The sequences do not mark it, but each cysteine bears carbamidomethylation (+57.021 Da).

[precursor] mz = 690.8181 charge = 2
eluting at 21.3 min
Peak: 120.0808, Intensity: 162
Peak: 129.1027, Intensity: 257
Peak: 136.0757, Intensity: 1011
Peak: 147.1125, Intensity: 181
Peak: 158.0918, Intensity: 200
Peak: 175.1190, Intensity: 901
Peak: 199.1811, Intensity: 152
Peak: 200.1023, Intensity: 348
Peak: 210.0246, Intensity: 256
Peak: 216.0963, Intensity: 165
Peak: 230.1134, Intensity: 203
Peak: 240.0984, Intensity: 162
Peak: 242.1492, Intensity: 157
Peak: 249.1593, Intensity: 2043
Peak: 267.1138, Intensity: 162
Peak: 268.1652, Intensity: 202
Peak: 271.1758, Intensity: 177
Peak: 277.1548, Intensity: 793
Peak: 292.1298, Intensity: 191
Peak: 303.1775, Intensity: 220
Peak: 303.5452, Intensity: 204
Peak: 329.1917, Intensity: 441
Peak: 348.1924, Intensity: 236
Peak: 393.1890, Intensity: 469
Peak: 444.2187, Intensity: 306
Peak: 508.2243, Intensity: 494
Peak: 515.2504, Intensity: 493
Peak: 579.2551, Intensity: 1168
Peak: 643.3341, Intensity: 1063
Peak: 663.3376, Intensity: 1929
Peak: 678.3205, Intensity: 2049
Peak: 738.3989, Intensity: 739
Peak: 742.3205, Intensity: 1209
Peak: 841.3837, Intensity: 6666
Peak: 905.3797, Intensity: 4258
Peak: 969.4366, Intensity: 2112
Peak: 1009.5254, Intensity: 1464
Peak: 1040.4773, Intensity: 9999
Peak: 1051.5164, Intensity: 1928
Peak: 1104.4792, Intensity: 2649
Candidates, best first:
1. YIAQYYADM[+15.9949]AR: 99%
Modifications: oxidation on M9 | Elemental formula: C62H89N15O19S | Error: +2.6 ppm | Cleavages seen: 7 of 10 | Source protein: Uncharacterized protein (CHLRE_03g157700v5, A8J7H8) | Organism: Chlamydomonas reinhardtii | Precursor neutral mass: 1379.622 Da
Marked peaks: 136.0757 Y immonium; 158.0918 y1-NH3; 175.1190 y1; 249.1593 a2; 277.1548 b2; 329.1917 y3-CH4SO; 348.1924 b3; 393.1890 y3; 444.2187 y4-CH4SO; 579.2551 y5; 678.3205 y6-CH4SO; 742.3205 y6; 841.3837 y7-CH4SO; 905.3797 y7; 969.4366 y8-CH4SO; 1040.4773 y9-CH4SO; 1104.4792 y9

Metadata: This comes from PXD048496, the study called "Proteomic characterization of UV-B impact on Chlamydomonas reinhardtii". Source species: Chlamydomonas reinhardtii. Sample conditions: material: cells, membrane-enriched pellet; treatment: control (UV-B blocked); time: 16 h; medium: High Salt Medium. The digesting enzyme was trypsin. Measured on Q Exactive HF.